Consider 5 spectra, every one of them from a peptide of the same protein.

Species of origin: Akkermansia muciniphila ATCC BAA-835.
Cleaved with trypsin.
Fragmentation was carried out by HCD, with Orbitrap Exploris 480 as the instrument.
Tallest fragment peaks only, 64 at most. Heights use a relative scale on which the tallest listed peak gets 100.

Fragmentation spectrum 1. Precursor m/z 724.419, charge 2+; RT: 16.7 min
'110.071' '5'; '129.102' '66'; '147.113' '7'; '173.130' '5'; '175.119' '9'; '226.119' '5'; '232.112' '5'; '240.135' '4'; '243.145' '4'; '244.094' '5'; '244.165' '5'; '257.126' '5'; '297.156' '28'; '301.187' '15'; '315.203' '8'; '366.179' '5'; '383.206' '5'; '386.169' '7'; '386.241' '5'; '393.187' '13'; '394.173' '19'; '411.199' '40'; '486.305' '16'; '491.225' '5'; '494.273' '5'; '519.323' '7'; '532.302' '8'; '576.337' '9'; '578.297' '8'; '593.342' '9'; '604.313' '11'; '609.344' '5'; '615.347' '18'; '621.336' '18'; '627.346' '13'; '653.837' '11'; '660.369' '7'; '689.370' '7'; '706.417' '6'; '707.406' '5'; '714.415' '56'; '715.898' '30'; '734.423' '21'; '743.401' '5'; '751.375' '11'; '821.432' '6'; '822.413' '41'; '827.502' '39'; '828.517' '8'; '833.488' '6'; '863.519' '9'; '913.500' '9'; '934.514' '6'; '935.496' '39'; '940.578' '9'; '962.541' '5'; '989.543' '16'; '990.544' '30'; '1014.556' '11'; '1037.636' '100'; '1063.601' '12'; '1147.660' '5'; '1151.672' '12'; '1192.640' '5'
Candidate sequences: {"[Gln->pyro-Glu]-QGKNPLIVEGKGPK": "very high"}
Peak identities: 147.113 y1, 244.165 y2, 301.187 y3, 486.305 y5, 615.347 y6, 714.415 y7, 827.502 y8, 940.578 y9, 1037.636 y10, 519.323 y10^2, 1151.672 y11, 576.337 y11^2, 297.156 b3, 411.199 b4, 621.336 b6, 734.423 b7, 833.488 b8, 962.541 b9, 1147.660 b11, 129.102 y1-H2O, 393.187 b4-H2O, 394.173 b4-NH3, 491.225 b5-NH3, 604.313 b6-NH3, 383.206 a4, 593.342 a6, 715.898 p-NH3^2, 243.145 internal-KN

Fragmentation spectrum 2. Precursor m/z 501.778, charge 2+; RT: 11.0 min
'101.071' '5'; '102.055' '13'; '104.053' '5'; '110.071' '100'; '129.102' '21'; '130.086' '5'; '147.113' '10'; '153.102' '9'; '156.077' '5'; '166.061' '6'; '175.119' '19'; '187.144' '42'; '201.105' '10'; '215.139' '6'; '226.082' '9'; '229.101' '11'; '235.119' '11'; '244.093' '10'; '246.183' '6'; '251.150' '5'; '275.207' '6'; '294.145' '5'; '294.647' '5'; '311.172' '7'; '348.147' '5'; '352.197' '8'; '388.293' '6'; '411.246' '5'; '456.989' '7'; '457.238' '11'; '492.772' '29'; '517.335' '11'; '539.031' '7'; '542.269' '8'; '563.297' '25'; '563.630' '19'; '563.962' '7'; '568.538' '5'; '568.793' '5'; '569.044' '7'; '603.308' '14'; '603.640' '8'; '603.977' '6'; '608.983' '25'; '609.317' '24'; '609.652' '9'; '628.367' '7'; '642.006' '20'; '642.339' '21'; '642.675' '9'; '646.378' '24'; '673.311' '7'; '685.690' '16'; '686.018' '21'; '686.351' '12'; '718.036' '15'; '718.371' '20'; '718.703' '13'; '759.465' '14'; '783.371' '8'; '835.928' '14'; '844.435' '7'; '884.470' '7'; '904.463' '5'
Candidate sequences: {"ENIEELKK": "very high"}
Peak identities: 147.113 y1, 275.207 y2, 388.293 y3, 517.335 y4, 646.378 y5, 759.465 y6, 244.093 b2, 129.102 y1-H2O, 130.086 y1-NH3, 628.367 y5-H2O, 226.082 b2-H2O, 102.055 a1, 492.772 p-H2O^2

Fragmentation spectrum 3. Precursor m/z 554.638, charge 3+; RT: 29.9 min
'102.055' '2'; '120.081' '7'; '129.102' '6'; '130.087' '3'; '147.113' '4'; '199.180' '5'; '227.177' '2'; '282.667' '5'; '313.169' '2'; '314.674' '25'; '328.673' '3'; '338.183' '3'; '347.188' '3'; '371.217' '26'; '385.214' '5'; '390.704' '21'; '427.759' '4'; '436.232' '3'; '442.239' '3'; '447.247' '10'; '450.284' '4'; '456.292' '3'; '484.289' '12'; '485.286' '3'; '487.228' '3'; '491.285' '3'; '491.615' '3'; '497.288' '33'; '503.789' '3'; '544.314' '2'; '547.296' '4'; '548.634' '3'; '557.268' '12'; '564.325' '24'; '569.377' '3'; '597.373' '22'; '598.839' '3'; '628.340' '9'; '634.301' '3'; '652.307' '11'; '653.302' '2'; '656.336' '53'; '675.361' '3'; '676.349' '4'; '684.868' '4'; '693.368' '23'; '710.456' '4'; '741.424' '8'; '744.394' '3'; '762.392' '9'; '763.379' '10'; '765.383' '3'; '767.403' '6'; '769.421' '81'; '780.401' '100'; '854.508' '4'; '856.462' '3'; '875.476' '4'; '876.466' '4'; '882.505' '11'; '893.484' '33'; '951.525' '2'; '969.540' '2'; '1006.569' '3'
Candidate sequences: {"GDLRDVLLSENRFK": "very high"}
Peak identities: 147.113 y1, 450.284 y3, 564.325 y4, 282.667 y4^2, 693.368 y5, 347.188 y5^2, 780.401 y6, 390.704 y6^2, 893.484 y7, 447.247 y7^2, 1006.569 y8, 503.789 y8^2, 497.288 y12^3, 442.239 b4, 557.268 b5, 656.336 b6, 328.673 b6^2, 769.421 b7, 385.214 b7^2, 882.505 b8, 969.540 b9, 684.868 b12^2, 129.102 y1-H2O, 130.087 y1-NH3, 547.296 y4-NH3, 675.361 y5-H2O, 338.183 y5-H2O^2, 762.392 y6-H2O, 763.379 y6-NH3, 875.476 y7-H2O, 876.466 y7-NH3, 544.314 y9-H2O^2, 951.525 b9-H2O, 628.340 a6, 741.424 a7, 854.508 a8, 548.634 p-H2O^3, 199.180 internal-LL-CO, 227.177 internal-LL, 484.289 internal-LRDV, 487.228 internal-SENR, 102.055 immonium E, 120.081 immonium F

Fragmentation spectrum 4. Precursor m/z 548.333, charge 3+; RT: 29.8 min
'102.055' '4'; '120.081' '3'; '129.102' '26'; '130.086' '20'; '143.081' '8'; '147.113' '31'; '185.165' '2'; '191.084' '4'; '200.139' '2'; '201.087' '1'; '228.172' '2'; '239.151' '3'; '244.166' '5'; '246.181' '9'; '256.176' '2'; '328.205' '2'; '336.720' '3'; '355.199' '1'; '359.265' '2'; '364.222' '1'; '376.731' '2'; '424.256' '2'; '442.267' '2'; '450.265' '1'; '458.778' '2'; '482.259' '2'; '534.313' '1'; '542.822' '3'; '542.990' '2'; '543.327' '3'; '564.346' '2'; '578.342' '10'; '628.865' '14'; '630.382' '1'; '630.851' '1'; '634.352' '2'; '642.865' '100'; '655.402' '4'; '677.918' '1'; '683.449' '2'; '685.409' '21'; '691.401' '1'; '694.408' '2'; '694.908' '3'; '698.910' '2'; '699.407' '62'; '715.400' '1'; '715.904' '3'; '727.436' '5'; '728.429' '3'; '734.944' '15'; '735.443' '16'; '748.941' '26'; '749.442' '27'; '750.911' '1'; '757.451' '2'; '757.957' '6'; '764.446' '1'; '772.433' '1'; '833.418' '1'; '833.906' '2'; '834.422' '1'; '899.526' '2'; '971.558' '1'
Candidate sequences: {"VRLFRPFPAAELVK": "very high"}
Peak identities: 147.113 y1, 246.181 y2, 359.265 y3, 630.382 y6, 727.436 y7, 364.222 y7^2, 971.558 y9, 694.408 y12^2, 256.176 b2, 336.720 b5^2, 458.778 b7^2, 542.822 b9^2, 578.342 b10^2, 642.865 b11^2, 699.407 b12^2, 748.941 b13^2, 129.102 y1-H2O, 130.086 y1-NH3, 228.172 y2-H2O, 628.865 y11-H2O^2, 685.409 y12-H2O^2, 239.151 b2-NH3, 120.081 b2-NH3^2, 655.402 b5-NH3, 328.205 b5-NH3^2, 376.731 b6-NH3^2, 899.526 b7-NH3, 450.265 b7-NH3^2, 534.313 b9-NH3^2, 634.352 b11-NH3^2, 143.081 internal-AA, 201.087 internal-AE, 482.259 internal-PAAEL, 102.055 immonium E, 543.327 b9^2+i, 694.908 y12^2+i, 749.442 b13^2+i

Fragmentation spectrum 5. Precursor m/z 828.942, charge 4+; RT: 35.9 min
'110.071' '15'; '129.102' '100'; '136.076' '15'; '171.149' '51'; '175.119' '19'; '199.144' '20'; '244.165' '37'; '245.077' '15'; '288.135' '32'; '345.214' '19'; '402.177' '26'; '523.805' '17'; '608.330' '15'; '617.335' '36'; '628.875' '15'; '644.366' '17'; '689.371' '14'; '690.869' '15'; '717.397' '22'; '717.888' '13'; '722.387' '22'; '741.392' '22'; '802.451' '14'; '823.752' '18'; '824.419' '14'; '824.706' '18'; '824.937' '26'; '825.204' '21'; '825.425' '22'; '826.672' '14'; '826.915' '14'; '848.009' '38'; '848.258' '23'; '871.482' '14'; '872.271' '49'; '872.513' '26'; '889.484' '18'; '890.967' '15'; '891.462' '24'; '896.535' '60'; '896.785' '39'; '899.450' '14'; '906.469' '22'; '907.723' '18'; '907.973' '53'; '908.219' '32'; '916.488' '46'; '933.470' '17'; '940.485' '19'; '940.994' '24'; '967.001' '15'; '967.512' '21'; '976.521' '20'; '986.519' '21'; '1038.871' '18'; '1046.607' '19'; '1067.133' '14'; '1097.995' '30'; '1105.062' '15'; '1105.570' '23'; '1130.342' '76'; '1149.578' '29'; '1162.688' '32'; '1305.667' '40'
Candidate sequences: {"VVGGRYGLSSKEFTPAMVKGVYDNLALDTPK": "very high"}
Peak identities: 244.165 y2, 345.214 y3, 644.366 y6, 871.482 y8, 986.519 y9, 1149.578 y10, 1305.667 y12, 717.397 y13^2, 916.488 y17^2, 967.001 y18^2, 1105.062 y20^2, 1038.871 y29^3, 199.144 b2, 689.371 b7, 802.451 b8, 889.484 b9, 976.521 b10, 617.335 b12^2, 690.869 b13^2, 741.392 b14^2, 825.425 b16^2, 890.967 b17^2, 940.485 b18^2, 129.102 y1-H2O, 907.973 y17-NH3^2, 608.330 b12-H2O^2, 171.149 a2, 824.419 p-H2O^4, 136.076 immonium Y, 891.462 b17^2+i, 940.994 b18^2+i, 1105.570 y20^2+i

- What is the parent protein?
  Pyruvate flavodoxin/ferredoxin oxidoreductase domain protein (Amuc_0799, B2UQ98).

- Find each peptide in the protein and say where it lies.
  VRLFRPFPAAELVK (307-320), VVGGRYGLSSKEFTPAMVKGVYDNLALDTPK (371-401), ENIEELKK (945-952), QGKNPLIVEGKGPK (1124-1137), GDLRDVLLSENRFK (1138-1151).

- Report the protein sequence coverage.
  7% of the protein: 81 of 1192 residues.